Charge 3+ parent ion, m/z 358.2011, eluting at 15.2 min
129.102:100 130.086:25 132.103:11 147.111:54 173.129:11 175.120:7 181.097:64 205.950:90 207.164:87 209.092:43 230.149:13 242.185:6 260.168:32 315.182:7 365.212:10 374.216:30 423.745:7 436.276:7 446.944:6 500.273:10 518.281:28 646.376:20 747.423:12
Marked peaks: 129.10 -> y1-H2O; 147.11 -> y1; 209.09 -> b2-H2O; 374.22 -> y6^2+; 518.28 -> y4; 130.09 -> y1-NH3; 646.38 -> y5; 747.42 -> y6; 365.21 -> y6-H2O^2+; 500.27 -> y4-H2O; 423.75 -> y7^2+; 242.19 -> y2-H2O
Rank 1: EPVTKEELK (prob. 99%)
Chemical formula: C47H81N11O17
Calculated mass: 1071.5812 Da
Precursor mass error: +0.3 ppm
Explained intensity: 51%
Cleavages seen: 5 of 8
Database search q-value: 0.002
Protein match: ASCH domain-containing protein (PF1155, Q8U1Q0)
Location: 130-138
Observed mass: 1071.581 Da
Order not fixed by the main ion series: E1-P2, E6-L8

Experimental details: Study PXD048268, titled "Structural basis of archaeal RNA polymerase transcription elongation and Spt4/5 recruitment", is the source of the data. The material is from Pyrococcus furiosus. The sample: material: His-tag affinity eluate from cell lysate; genotype: His-tagged rpoD (RNA polymerase subunit D); treatment: pulldown bait: His-tagged RNA polymerase; time: 12 hours growth; medium: half-strength SME with yeast extract, peptone, pyruvate; setting: 95 °C, anaerobic. The proteins were cleaved with trypsin. Acquisition instrument: Q Exactive HF.